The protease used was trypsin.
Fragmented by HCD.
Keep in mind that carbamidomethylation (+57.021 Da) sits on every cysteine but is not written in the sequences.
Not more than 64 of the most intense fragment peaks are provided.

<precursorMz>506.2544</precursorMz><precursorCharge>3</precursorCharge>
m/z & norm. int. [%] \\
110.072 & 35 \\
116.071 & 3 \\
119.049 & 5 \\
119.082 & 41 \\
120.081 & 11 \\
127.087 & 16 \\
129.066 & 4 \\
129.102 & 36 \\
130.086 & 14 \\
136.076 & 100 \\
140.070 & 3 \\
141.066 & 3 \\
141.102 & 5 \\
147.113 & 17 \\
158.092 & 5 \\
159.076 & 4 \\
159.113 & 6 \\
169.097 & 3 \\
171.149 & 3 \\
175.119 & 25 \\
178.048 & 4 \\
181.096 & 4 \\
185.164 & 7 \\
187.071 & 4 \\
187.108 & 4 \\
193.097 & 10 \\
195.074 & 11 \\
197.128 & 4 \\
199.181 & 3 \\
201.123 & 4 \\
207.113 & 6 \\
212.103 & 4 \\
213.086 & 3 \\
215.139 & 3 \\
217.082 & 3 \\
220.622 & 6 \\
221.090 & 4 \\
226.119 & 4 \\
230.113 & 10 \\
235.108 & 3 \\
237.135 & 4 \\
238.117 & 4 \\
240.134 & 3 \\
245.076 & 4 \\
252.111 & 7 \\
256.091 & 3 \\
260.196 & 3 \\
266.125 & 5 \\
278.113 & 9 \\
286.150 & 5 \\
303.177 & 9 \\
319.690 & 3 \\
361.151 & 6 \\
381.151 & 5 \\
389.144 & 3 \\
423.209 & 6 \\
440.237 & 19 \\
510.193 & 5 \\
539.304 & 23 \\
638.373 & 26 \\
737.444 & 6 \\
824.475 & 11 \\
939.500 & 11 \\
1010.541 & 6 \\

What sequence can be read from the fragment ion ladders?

With a charge of 3+, the precursor at m/z 506.2544 amounts to 1515.741 Da as a neutral molecule.

y series, read from the C-terminus, starting from water plus a proton (19.018):
y1 175.119: +156.101 = R
y2 303.177: +128.058 = Q
y3 440.237: +137.060 = H
y4 539.304: +99.067 = V
y5 638.373: +99.069 = V
y6 737.444: +99.071 = V
y7 824.475: +87.031 = S
y8 939.500: +115.025 = D
y9 1010.541: +71.041 = A
Step from the final y ion to the whole peptide (MH+): 506.21 = a gap, not read here

Partial sequence: [506.21]ADSVVVHQR.

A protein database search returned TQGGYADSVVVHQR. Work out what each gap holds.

506.21 = TQGGY (calculated 506.213)
The whole peptide comes to 1515.743 Da, against 1515.741 measured.

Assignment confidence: secure, 99%
Identified fragments: imm(H) = 110.07, imm(Y) = 136.08, y1-NH3 = 158.09, internal AD-CO = 159.08, internal SV-CO = 159.11, internal SV-H2O = 169.10, y1 = 175.12, internal AD = 187.07, internal SV = 187.11, internal GY-CO = 193.10, internal YA-CO = 207.11, b2-H2O = 212.10, b2-NH3 = 213.09, y3++ = 220.62, internal GY = 221.09, b2 = 230.11, internal YA = 235.11, internal VH = 237.14, internal HQ = 266.13, internal GGY = 278.11, y2-NH3 = 286.15, y2 = 303.18, y5++ = 319.69, y3-NH3 = 423.21, y3 = 440.24, y4 = 539.30, y5 = 638.37, y6 = 737.44, y7 = 824.48, y8 = 939.50, y9 = 1010.54